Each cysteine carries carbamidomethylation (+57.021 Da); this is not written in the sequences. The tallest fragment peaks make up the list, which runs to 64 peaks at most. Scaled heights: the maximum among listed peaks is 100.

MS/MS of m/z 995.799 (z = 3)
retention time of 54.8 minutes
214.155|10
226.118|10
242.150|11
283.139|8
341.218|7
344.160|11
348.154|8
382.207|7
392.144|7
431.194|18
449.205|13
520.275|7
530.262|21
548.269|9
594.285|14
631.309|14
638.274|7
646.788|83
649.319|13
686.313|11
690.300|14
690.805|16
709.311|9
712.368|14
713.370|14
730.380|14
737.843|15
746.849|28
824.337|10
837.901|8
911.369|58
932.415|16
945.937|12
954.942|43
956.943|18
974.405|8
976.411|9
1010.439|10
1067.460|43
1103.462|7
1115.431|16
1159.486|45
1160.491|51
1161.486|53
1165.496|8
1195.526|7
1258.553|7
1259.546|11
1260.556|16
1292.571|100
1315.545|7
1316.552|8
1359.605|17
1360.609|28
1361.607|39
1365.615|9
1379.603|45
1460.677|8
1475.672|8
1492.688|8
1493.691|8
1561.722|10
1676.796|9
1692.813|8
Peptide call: QLVNNKDTTSFEDISPQGVSDDSSTGSR picked at isotope +1 - 85%
Modifications: none; Intensity explained: 47%; Bonds covered: 12 of 27; Taxon: Homo sapiens; Precursor neutral mass: 2984.375 Da (M+1 peak); Order not fixed by the main ion series: Q1-L2, N4-D13, S23-R28
Identified fragments:
214.155|10 <a2>
226.118|10 <int PQ>
242.150|11 <b2>
283.139|8 <int PQG>
341.218|7 <b3>
344.160|11 <?>
348.154|8 <?>
382.207|7 <int PQGV>
392.144|7 <int FED>
431.194|18 <?>
449.205|13 <?>
520.275|7 <?>
530.262|21 <?>
548.269|9 <?>
594.285|14 <y6>
631.309|14 <?>
638.274|7 <y13-NH3^2+>
646.788|83 <y13^2+>
649.319|13 <?>
686.313|11 <?>
690.300|14 <y14^2+>
690.805|16 <y14^2+ isotope>
709.311|9 <y7>
712.368|14 <?>
713.370|14 <?>
730.380|14 <?>
737.843|15 <b13-H2O^2+>
746.849|28 <b13^2+>
824.337|10 <y8>
837.901|8 <b15-H2O^2+>
911.369|58 <y9>
932.415|16 <?>
945.937|12 <?>
954.942|43 <?>
956.943|18 <?>
974.405|8 <?>
976.411|9 <?>
1010.439|10 <y10>
1067.460|43 <y11>
1103.462|7 <?>
1115.431|16 <?>
1159.486|45 <?>
1160.491|51 <?>
1161.486|53 <?>
1165.496|8 <?>
1195.526|7 <y12>
1258.553|7 <?>
1259.546|11 <?>
1260.556|16 <?>
1292.571|100 <y13>
1315.545|7 <?>
1316.552|8 <?>
1359.605|17 <?>
1360.609|28 <?>
1361.607|39 <?>
1365.615|9 <?>
1379.603|45 <y14>
1460.677|8 <?>
1475.672|8 <b13-NH3>
1492.688|8 <b13>
1493.691|8 <b13 isotope>
1561.722|10 <?>
1676.796|9 <?>
1692.813|8 <b15>

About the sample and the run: Sample: Homo sapiens. The sample: strain: A549; material: cells; treatment: TNF-alpha; extract: FLAG-TNF receptor complex pull-down, in-gel digestion; method: SILAC labelling; fraction: 1. Proteolytic enzyme: trypsin. Fragmented by HCD.